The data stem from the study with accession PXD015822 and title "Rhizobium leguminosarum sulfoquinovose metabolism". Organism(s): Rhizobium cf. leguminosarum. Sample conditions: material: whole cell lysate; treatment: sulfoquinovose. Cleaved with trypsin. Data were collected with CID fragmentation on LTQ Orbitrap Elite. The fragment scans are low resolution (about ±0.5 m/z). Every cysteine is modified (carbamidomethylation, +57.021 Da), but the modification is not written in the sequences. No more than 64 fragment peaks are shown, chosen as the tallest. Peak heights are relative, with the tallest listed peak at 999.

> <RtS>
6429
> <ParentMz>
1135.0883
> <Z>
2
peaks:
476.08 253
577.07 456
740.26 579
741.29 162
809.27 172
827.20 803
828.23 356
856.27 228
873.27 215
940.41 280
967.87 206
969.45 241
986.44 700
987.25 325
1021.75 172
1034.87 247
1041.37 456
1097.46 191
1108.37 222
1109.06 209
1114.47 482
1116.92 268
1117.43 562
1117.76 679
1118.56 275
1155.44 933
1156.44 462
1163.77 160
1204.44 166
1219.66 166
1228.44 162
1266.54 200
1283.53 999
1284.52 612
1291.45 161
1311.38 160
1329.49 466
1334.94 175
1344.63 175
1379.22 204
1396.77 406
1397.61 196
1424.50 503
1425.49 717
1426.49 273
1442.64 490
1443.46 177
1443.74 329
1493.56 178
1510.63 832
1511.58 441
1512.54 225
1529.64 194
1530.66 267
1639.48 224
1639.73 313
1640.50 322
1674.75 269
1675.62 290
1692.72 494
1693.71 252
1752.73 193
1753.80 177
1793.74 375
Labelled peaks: 476.08 = y4+, 577.07 = y5+, 740.26 = y6+, 827.20 = y7+, 940.41 = y8+, 1041.37 = y9+, 1155.44 = y10+, 1283.53 = y11+, 1396.77 = y12+, 1510.63 = y13+, 1639.73 = y14+, 1752.73 = y15+, 873.27 = b8+, 986.44 = b9+, 1114.47 = b10+, 1228.44 = b11+, 1329.49 = b12+, 1442.64 = b13+, 1529.64 = b14+, 1692.72 = b15+, 1793.74 = b16+, 809.27 = y7-H2O+, 1266.54 = y11-NH3+, 1493.56 = y13-NH3+, 856.27 = b8-NH3+, 969.45 = b9-NH3+, 1097.46 = b10-NH3+, 1674.75 = b15-H2O+, 828.23 = y7+ M+1, 987.25 = b9+ M+1, 1156.44 = y10+ M+1, 1284.52 = y11+ M+1, 1397.61 = y12+ M+1, 1443.46 = b13+ M+1, 1511.58 = y13+ M+1, 1675.62 = b15-H2O+ M+1, 1693.71 = b15+ M+1, 1753.80 = y15+ M+1
Call: AFVQALENLQNTLSYTTDIK - 99%
Modifications: none; Chemical formula: C101H161N25O34; Calculated monoisotopic mass: 2268.1638 Da; Error: -0.8 ppm; Matched intensity: 67%; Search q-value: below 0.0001; Measured neutral mass: 2268.162 Da; Residues the ladder does not order: A1-A5, T17-K20